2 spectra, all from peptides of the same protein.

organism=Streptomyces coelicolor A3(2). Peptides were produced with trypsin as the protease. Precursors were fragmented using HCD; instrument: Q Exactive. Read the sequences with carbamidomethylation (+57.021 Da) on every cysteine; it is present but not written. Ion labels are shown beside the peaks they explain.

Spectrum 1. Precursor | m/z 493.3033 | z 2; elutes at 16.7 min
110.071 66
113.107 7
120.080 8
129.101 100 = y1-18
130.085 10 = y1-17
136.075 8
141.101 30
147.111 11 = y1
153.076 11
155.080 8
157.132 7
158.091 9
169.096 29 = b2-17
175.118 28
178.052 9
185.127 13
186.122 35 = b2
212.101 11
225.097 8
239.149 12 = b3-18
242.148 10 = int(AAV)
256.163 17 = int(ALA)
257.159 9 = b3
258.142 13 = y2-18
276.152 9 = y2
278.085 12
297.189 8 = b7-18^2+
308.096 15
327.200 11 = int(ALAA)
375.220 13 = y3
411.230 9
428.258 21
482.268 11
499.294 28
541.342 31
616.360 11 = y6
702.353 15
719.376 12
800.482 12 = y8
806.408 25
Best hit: GKALAAVVEK (prob. 99%)

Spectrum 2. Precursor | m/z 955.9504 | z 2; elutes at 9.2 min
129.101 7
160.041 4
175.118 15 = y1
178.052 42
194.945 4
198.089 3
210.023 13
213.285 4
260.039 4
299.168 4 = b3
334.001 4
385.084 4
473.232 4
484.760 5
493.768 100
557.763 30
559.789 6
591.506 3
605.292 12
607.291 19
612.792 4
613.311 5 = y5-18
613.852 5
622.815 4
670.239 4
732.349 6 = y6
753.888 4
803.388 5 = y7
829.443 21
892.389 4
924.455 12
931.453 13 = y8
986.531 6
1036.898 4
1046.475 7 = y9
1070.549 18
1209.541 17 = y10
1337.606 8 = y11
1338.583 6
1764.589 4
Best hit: LANM(+15.99)KQYDQATQAQER (prob. 99%)

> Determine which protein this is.
Trigger factor (tig, Q9F314).

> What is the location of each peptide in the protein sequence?
LANMKQYDQATQAQER (270-285), GKALAAVVEK (412-421).

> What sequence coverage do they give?
Of 468 residues, they cover 26 (6%).